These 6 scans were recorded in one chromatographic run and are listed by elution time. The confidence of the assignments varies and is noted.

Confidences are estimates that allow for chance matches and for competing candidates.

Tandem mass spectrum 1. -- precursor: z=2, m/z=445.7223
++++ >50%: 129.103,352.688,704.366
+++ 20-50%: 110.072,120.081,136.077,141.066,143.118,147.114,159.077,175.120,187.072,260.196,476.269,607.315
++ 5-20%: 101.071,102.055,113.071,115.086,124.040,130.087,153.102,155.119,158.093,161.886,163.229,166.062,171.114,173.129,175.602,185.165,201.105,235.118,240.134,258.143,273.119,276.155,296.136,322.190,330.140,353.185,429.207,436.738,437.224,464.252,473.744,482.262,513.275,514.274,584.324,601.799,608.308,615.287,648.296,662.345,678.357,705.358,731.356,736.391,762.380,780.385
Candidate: GEPMSELK
Certainty: 0.85
Competing matches: something unlisted, 0.15
PTMs: none | Calculated mass: 889.4215 Da | Matched intensity: 41% | Protein match: Uncharacterized protein (DEACI_1016, A0A8S0VW31) | Species: Acididesulfobacillus acetoxydans
Fragment matches:
m/z 129.103: y1-18
m/z 352.688: y6^2
m/z 704.366: y6
m/z 159.077: a2
m/z 147.114: y1
m/z 607.315: y5
m/z 187.072: b2
m/z 260.196: y2
m/z 476.269: y4
m/z 102.055: E immonium
m/z 130.087: y1-17

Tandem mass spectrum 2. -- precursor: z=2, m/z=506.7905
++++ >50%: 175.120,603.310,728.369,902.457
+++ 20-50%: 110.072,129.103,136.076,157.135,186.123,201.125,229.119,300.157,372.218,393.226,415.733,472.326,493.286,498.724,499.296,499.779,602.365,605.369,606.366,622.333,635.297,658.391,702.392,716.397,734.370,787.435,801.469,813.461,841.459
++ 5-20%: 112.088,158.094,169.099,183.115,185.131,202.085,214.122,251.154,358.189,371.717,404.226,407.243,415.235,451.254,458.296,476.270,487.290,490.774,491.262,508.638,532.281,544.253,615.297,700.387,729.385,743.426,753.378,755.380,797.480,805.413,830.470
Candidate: unidentified

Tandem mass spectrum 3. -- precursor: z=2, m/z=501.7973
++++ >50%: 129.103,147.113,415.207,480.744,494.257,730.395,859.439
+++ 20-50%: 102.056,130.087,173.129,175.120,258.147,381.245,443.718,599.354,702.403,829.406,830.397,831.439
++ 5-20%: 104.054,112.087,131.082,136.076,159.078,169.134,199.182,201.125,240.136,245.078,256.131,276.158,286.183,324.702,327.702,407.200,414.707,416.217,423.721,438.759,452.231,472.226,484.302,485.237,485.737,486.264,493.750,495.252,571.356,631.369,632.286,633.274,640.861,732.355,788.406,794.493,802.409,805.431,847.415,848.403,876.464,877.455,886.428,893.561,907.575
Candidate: KELDKLEK
Certainty: 0.40
Competing matches: something unlisted, 0.60
Fragment matches:
m/z 129.103: y1-18
m/z 147.113: y1
m/z 130.087: y1-17
m/z 258.147: b2
m/z 102.056: E immonium
m/z 276.158: y2
m/z 240.136: b2-18
m/z 486.264: b4

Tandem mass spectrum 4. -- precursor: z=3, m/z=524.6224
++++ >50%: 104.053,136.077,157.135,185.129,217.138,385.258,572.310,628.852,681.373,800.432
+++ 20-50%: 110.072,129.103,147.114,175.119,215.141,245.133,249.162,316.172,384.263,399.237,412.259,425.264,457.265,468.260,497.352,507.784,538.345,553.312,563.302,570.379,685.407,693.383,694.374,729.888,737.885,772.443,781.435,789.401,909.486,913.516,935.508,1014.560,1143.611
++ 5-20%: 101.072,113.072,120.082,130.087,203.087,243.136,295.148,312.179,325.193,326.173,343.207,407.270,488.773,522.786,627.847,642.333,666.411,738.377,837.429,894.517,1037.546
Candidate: no reliable match

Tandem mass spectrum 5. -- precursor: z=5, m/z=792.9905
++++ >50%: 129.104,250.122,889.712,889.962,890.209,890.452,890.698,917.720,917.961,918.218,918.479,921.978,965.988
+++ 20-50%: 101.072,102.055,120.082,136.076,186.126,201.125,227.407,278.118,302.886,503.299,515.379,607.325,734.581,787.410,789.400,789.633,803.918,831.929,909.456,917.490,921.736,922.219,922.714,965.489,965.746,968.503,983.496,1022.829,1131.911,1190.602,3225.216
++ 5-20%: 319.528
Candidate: not identified

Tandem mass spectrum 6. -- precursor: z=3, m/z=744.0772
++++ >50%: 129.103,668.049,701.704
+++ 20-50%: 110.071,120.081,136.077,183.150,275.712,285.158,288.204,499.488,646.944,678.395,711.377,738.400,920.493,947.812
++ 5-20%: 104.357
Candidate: no confident match

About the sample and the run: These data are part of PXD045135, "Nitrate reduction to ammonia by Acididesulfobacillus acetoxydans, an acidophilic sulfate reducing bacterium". Derived from Acididesulfobacillus acetoxydans. The sample: strain: DSM 29876; material: cells; medium: anoxic basal medium with glycerol and yeast extract; time: mid-exponential phase; treatment: nitrate as electron acceptor (20 mM nitrate). Digested with trypsin. The instrument in this experiment was Orbitrap Exploris 480; ions were fragmented by HCD.